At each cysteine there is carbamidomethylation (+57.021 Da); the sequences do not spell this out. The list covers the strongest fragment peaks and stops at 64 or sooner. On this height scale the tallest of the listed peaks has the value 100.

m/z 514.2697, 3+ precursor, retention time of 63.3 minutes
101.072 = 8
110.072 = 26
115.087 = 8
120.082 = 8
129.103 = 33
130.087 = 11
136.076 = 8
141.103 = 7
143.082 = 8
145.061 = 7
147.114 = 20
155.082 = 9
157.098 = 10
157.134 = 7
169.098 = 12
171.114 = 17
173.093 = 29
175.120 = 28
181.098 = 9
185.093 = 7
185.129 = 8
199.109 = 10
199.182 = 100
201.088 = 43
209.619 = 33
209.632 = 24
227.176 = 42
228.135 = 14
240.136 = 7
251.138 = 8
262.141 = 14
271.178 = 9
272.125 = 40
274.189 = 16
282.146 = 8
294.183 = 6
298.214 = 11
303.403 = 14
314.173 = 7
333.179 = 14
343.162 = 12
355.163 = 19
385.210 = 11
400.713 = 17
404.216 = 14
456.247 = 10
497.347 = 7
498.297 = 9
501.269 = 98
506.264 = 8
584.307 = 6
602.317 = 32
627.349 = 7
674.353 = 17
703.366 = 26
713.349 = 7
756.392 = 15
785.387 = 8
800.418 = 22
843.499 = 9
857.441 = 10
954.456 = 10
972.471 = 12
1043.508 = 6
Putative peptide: IIAEAAN(+0.98)GPTTPAADK (0.99)
Mods: deamidation on N7
Elemental formula: C66H109N17O25
Calculated monoisotopic mass: 1539.7781 Da
Precursor error: +6.0 ppm
Cleavages seen: 13 of 15
From protein: Glutamate dehydrogenase, mitochondrial (Gdh, P54385)
Location: 392-407
Measured neutral mass: 1539.787 Da
Fragment annotation:
m/z 115.087: int(AA-CO)
m/z 129.103: y1-H2O
m/z 130.087: y1-NH3
m/z 141.103: int(PA-CO)
m/z 143.082: int(AA)
m/z 147.114: y1
m/z 155.082: int(GP)
m/z 157.134: int(IA-CO)
m/z 169.098: int(PA)
m/z 171.114: int(PT-CO)
m/z 173.093: int(AE-CO)
m/z 181.098: int(PT-H2O)
m/z 185.129: int(IA)
m/z 199.109: int(PT)
m/z 199.182: a2
m/z 201.088: int(AE)
m/z 227.176: b2
m/z 240.136: int(PAA)
m/z 251.138: y5++
m/z 262.141: y2
m/z 272.125: int(AEA)
m/z 298.214: b3
m/z 314.173: int(IAE)
m/z 333.179: y3
m/z 343.162: int(AEAA)
m/z 355.163: int(PAAD)
m/z 385.210: int(IAEA)
m/z 400.713: y8++
m/z 404.216: y4
m/z 498.297: b5
m/z 501.269: y5
m/z 584.307: y6-H2O
m/z 602.317: y6
m/z 703.366: y7
m/z 800.418: y8
m/z 857.441: y9
m/z 954.456: y10-H2O
m/z 972.471: y10
m/z 1043.508: y11

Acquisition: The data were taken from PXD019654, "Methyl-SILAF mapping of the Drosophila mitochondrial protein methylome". Biological source: Drosophila melanogaster. Digestion protease: trypsin. Fragmented using HCD.